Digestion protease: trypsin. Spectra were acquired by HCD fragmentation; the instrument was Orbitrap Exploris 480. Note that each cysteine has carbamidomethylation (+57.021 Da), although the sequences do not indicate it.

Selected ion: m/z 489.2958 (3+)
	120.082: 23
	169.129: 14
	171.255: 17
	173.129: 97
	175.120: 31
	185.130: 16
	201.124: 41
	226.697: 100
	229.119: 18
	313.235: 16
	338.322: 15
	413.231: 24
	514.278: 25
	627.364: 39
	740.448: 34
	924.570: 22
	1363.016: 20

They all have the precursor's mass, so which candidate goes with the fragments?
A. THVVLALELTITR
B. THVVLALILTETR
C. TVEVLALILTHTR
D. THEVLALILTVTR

Select C (TVEVLALILTHTR).

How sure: 99%
Identified fragments: 175.12 = y1 | 413.23 = y3 | 514.28 = y4 | 627.36 = y5 | 740.45 = y6 | 924.57 = y8 | 201.12 = b2 | 173.13 = a2 | 185.13 = internal LA | 229.12 = internal VE